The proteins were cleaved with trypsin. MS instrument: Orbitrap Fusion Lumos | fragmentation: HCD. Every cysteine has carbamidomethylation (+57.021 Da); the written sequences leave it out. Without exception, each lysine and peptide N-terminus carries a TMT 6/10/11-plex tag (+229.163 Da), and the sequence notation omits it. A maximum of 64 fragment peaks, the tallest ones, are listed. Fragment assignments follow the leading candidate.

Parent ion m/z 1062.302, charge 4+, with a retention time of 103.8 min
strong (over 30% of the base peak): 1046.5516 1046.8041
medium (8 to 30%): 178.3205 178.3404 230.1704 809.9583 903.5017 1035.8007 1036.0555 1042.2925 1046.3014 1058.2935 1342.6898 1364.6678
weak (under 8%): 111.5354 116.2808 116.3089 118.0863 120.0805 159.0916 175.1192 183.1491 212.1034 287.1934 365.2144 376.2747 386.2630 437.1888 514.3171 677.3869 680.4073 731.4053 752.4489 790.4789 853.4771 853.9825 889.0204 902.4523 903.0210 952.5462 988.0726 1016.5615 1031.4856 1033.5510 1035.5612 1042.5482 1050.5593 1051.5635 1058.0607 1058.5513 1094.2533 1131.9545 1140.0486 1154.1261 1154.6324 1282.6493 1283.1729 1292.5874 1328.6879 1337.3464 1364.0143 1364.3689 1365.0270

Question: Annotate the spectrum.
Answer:
y1 175.1192
b1 287.1934
b2 386.2630
b3 514.3171
b4 677.3869
b5 790.4789
b7 1033.5510
b9 2+ 752.4489
b10 2+ 809.9583
b11 2+ 853.4771
b12 2+ 903.0210
b13 2+ 952.5462
b14 2+ 988.0726
b15 2+ 1016.5615
b17 2+ 1154.1261
prec-CH4SO 4+ 1046.3014
prec-NH3 4+ 1058.0607
Imm-F 120.0805
Imm-W 159.0916
intact tag 230.1704
b11 2+ isotope 853.9825
b17 2+ isotope 1154.6324

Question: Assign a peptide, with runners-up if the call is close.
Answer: GVQYLNEIKDSVVAGFQWATKEGALCEENM[+15.9949]R
Confidence: very strong

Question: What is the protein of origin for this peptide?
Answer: Elongation factor 2 (EEF2, P13639), residues 668 to 698.